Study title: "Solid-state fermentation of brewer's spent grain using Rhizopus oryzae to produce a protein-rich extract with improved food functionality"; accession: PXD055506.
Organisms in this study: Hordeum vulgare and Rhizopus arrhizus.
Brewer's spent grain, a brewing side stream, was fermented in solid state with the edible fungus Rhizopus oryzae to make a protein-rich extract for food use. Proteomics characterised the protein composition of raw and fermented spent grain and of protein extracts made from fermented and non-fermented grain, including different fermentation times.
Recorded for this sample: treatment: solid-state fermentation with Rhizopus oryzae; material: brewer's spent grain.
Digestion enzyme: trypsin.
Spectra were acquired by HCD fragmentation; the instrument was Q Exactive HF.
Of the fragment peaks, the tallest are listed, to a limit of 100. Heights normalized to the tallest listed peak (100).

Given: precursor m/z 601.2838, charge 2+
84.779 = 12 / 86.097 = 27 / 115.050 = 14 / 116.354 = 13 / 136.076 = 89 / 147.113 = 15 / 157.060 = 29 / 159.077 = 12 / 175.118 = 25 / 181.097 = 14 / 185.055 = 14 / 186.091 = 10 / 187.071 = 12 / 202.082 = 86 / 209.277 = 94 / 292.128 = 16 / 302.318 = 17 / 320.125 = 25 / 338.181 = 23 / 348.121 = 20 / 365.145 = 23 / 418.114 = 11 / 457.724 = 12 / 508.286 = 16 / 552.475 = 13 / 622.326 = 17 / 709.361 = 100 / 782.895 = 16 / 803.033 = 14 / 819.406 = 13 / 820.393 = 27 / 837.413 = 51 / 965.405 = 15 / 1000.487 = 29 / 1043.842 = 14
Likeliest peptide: SNYQSNGIYR [firm, 99%]
Modified residues: none
Chemical formula: C51H76N16O18
Monoisotopic mass: 1200.5523 Da
Precursor mass error: +0.6 ppm
Share of listed intensity explained: 61%
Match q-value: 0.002
Measured neutral mass: 1200.553 Da
Stretches of unproven order: S1-N2, G7-I8
Matched peaks: 709.361 y6 | 136.076 Y immonium | 202.082 b2 | 837.413 y7 | 1000.487 y8 | 820.393 y7-NH3 | 86.097 L/I immonium | 175.118 y1 | 338.181 y2 | 365.145 b3 | 348.121 b3-NH3 | 622.326 y5 | 292.128 internal-YQ | 508.286 y4 | 185.055 b2-NH3 | 819.406 y7-H2O